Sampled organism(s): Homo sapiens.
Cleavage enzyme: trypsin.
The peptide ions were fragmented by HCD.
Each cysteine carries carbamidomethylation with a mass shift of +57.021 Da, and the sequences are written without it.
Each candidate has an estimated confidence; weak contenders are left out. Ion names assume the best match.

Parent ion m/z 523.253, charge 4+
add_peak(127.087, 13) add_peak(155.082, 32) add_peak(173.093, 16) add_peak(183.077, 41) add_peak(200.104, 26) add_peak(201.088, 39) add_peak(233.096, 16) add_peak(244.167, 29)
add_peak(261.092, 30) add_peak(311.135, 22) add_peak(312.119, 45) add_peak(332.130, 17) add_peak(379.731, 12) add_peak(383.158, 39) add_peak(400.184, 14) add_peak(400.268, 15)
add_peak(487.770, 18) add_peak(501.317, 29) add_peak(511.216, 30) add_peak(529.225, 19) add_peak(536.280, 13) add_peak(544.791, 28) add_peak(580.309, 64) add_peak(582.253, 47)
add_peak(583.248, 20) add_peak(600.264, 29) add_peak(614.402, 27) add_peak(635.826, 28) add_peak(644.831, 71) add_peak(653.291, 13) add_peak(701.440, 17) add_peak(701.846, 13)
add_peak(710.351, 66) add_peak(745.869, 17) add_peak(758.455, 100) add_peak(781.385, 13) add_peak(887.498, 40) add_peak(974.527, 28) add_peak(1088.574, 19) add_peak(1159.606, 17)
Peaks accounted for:
a2: 173.093
b2-H2O: 183.077
internal-AQ: 200.104
b2: 201.088
internal-ME-CO: 233.096
y2: 244.167
internal-ME: 261.092
b3-H2O: 312.119
internal-AME: 332.130
y7^2+: 379.731
b4-H2O: 383.158
internal-AEAQ: 400.184
y3: 400.268
y9^2+: 487.770
y4: 501.317
b5-H2O: 511.216
b5: 529.225
y10-NH3^2+: 536.280
y10^2+: 544.791
y11^2+: 580.309
b6-H2O: 582.253
b6: 600.264
y5: 614.402
y12-H2O^2+: 635.826
y12^2+: 644.831
b7-H2O: 653.291
y13^2+: 710.351
y14^2+: 745.869
y7: 758.455
y15^2+: 781.385
y8: 887.498
y9: 974.527
y10: 1088.574
y11: 1159.606
Likeliest peptide: EAEAQAAMEANSEGSLTRPK
P(correct): 99%
Modifications: none; Elemental formula: C84H140N26O34S; From protein: Complexin-1 (CPLX1, O14810); Taxon: Homo sapiens; Order taken from the database: E1-A2, E3-Q5, G14-S15, P19-K20